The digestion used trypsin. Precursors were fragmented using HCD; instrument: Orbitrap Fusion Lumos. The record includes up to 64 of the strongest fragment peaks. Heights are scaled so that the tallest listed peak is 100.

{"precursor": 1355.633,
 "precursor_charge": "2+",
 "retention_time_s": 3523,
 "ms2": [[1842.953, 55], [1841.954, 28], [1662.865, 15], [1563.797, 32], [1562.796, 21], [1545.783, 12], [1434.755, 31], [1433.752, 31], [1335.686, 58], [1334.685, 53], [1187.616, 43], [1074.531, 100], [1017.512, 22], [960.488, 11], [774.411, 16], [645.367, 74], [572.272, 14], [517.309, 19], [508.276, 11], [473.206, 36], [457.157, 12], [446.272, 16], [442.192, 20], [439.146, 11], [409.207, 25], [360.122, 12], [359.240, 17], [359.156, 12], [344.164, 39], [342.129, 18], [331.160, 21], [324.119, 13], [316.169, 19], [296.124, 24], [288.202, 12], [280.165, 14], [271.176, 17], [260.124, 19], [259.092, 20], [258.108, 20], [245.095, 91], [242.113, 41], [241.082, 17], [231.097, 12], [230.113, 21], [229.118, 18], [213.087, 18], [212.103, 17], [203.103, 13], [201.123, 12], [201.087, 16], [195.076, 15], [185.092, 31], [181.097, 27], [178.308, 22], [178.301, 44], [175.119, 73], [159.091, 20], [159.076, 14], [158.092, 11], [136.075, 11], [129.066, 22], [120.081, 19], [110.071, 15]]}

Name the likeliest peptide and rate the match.
  TTGAEETDPM(+15.99)VEVFIGGWEGAASAIR (99%)

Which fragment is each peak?
175.119: y1+ +R, 288.202: y2+ +I, 359.240: y3+ +A, 446.272: y4+ +S, 517.309: y5+ +A, 645.367: y7+ +GA, 774.411: y8+ +E, 960.488: y9+ +W, 1017.512: y10+ +G, 1074.531: y11+ +G, 1187.616: y12+ +I, 1334.685: y13+ +F, 1433.752: y14+ +V, 1562.796: y15+ +E, 203.103: b2+ +TT, 260.124: b3+ +G, 331.160: b4+ +A, 158.092: y1-NH3+, 271.176: y2-NH3+, 1841.954: y18-CH4SO+, 185.092: b2-H2O+, 242.113: b3-H2O+, 442.192: b5-H2O+, 129.066: internal GA, 159.076: internal TG, 201.087: internal AE, 201.123: internal VE-CO, 212.103: internal TGA-H2O, 213.087: internal DP, 229.118: internal VE, 230.113: internal TGA, 231.097: internal ET, 241.082: internal EE-H2O, 245.095: internal PM(+15.99), 258.108: internal GAE, 259.092: internal EE, 344.164: internal PM(+15.99)V, 359.156: internal TGAE, 360.122: internal DPM(+15.99), 473.206: internal PM(+15.99)VE, 572.272: internal PM(+15.99)VEV, 120.081: imm. F, 159.091: imm. W, 1335.686: y13+ M+1, 1434.755: y14+ M+1, 1563.797: y15+ M+1, 1842.953: y18-CH4SO+ M+1

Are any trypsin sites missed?
The peptide contains none.

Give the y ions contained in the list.
y1, y2, y3, y4, y5, y7, y8, y9, y10, y11, y12, y13, y14 and y15.

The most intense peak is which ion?
The signal at m/z 1074.531 corresponds to y11+, namely the last 11 residues (GGWEGAASAIR), charge 1+.

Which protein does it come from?
Farnesoic acid O-methyl transferase domain-containing protein (O3P69_006793, A0AAW0U204), residues 41 to 66; number of other genes with the same peptide: 3.